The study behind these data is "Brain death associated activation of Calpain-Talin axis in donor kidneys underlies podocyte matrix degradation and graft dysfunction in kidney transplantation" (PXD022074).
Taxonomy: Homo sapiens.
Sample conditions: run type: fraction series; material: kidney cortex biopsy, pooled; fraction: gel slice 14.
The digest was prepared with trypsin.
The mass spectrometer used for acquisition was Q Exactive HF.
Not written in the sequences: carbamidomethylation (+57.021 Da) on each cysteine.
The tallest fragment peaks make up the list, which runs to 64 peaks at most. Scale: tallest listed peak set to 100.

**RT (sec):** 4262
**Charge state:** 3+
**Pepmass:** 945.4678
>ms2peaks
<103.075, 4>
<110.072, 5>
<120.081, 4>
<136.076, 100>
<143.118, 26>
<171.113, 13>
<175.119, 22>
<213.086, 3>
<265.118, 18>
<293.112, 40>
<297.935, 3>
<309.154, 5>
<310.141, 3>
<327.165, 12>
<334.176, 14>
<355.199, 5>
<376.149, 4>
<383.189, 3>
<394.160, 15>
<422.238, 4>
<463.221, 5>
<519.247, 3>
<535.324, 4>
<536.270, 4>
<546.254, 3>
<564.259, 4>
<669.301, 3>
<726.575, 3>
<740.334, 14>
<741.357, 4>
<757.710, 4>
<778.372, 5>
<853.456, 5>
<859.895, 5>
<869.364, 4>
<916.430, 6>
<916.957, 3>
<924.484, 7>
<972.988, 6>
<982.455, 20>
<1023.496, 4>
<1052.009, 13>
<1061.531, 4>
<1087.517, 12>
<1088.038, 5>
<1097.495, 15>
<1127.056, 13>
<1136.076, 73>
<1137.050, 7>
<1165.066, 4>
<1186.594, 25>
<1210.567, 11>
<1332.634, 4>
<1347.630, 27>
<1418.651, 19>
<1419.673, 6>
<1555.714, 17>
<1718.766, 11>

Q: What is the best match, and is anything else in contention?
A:
1. GIYETPAGTILYHAHLDIEAFTMDR - firm

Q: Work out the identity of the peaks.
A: 110.072 is immonium H; 120.081 is immonium F; 136.076 is immonium Y; 143.118 is a2; 171.113 is b2; 175.119 is y1; 265.118 is internal-YE-CO; 293.112 is internal-YE; 327.165 is internal-TPAG; 334.176 is b3; 376.149 is internal-YET-H2O; 394.160 is internal-YET; 463.221 is b4; 536.270 is a5; 546.254 is b5-H2O; 564.259 is b5; 669.301 is y5; 740.334 is y6; 778.372 is y13^2; 859.895 is y14^2; 869.364 is y7; 916.430 is y15^2; 972.988 is y16^2; 982.455 is y8; 1023.496 is y17^2; 1052.009 is y18^2; 1087.517 is y19^2; 1097.495 is y9; 1127.056 is y20-H2O^2; 1136.076 is y20^2; 1186.594 is y21^2; 1210.567 is y10; 1332.634 is y23^2; 1347.630 is y11; 1418.651 is y12; 1555.714 is y13; 1718.766 is y14

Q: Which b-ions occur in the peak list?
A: b2, b3, b4 and b5.

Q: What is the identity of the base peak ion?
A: The ion observed at m/z 136.076 is immonium Y. It represents the immonium ion of tyrosine.

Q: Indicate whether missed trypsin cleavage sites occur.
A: None were missed.

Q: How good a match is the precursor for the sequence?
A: That is an error of +2.5 ppm, since the calculated m/z is 945.4654.